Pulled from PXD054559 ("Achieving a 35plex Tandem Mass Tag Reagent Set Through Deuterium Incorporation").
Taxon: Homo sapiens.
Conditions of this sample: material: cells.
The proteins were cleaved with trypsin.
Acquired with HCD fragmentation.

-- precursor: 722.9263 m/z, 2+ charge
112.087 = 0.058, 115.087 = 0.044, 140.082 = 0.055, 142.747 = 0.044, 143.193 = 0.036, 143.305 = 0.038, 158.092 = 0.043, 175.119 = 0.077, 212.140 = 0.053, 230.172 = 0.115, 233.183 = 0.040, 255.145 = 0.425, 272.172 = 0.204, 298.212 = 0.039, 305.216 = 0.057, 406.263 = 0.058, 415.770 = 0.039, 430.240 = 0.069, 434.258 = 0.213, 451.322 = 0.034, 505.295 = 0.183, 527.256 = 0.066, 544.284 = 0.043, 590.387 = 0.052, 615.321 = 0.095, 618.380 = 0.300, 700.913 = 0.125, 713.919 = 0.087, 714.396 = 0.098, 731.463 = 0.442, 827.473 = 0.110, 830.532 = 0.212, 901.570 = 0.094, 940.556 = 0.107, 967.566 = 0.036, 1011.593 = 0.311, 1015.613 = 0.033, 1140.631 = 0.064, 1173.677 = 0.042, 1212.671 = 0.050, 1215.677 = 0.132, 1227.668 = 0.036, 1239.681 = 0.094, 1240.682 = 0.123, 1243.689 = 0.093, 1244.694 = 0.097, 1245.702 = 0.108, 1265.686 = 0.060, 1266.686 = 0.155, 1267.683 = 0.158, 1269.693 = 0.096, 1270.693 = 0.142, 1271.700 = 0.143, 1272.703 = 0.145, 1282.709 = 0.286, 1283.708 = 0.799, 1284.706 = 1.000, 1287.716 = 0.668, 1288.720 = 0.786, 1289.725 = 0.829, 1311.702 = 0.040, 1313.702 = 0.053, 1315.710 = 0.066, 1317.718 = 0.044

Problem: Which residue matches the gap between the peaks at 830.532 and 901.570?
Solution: A residue mass of 71.037, that of alanine (A), matches the observed gap of 71.038.

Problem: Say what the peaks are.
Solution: 175.119 -> y1 +R | 272.172 -> y2 +P | 430.240 -> y4 +GT | 544.284 -> y5 +N | 615.321 -> y6 +A | 714.396 -> y7 +V | 827.473 -> y8 +L | 940.556 -> y9 +L | 1011.593 -> y10 +A | 434.258 -> b1 +[+304.2071]-E | 505.295 -> b2 +A | 618.380 -> b3 +L | 731.463 -> b4 +L | 830.532 -> b5 +V | 901.570 -> b6 +A | 1015.613 -> b7 +N | 1173.677 -> b9 +GT | 158.092 -> y1-NH3 | 255.145 -> y2-NH3 | 527.256 -> y5-NH3 | 406.263 -> a1 | 590.387 -> a3 | 713.919 -> prec-H2O++ | 298.212 -> internal ALL | 112.087 -> R-NH3 immonium | 305.216 -> whole tag

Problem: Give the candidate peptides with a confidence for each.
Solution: [+304.2071]-EALLVANGTPR [99%]

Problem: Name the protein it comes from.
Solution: Aldehyde dehydrogenase family 16 member A1 (ALDH16A1, Q8IZ83), residues 414 to 424.

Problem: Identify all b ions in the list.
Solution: b1, b2, b3, b4, b5, b6, b7 and b9.